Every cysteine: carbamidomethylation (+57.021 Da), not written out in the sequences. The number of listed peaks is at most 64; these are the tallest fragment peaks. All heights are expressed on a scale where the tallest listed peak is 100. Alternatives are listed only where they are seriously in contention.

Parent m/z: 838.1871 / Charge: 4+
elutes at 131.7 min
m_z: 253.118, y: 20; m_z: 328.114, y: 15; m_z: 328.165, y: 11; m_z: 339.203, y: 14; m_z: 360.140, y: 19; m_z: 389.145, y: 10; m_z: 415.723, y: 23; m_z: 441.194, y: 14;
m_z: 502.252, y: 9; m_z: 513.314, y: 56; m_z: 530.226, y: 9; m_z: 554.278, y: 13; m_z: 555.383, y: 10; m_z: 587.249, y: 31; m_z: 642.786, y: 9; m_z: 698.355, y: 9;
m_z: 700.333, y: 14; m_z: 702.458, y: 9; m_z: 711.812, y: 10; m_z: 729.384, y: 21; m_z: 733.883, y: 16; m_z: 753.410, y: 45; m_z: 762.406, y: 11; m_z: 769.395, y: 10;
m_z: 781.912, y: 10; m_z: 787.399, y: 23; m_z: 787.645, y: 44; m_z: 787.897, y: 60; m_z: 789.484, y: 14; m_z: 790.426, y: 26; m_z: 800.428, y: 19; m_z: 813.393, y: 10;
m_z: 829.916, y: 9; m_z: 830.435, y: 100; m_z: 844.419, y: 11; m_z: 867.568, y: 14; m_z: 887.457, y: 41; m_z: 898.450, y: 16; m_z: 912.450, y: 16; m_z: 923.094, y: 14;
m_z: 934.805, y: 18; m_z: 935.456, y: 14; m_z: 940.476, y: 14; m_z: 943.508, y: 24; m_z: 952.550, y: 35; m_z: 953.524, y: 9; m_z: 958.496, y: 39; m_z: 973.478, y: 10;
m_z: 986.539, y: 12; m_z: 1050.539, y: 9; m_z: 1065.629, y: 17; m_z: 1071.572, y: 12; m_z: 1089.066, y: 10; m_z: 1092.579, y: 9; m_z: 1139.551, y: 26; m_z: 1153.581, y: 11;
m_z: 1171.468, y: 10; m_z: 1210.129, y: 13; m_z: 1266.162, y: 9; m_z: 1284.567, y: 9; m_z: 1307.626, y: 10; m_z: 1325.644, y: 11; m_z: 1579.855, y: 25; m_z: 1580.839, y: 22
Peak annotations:
y4	513.314
y6	729.384
y7	800.428
y8	887.457
y9	958.496
y10	1071.572
b13 2+	698.355
b14 2+	733.883
b15	1579.855
b15 2+	790.426
y9-H2O	940.476
y29-NH3 2+	1580.839
b15-NH3 2+	781.912
b16-NH3 2+	830.435
internal PQI	339.203
internal LCD	389.145
internal PTLCD	587.249
internal PTLCDL	700.333
Suggested sequence: ATEQLQTALRDPAALPTLCDLLASATDPQIR
Match confidence: highly likely, 90%
Intensity explained: 39% | Bond coverage: 9 of 30 | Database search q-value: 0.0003 | Species: Cricetulus griseus | Observed mass: 3348.719 Da | Residues whose order the peaks leave open: A1-A13, P16-L21, T26-D27, P28-R31

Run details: Organism(s): Cricetulus griseus. Sample conditions: strain: CHO-K1 (monoclonal antibody producing); material: cells; medium: SFM-II; treatment: temperature shift to 31 °C. The peptides come from proteins digested with trypsin. For these measurements the instrument was Orbitrap Eclipse and fragmentation was done by HCD.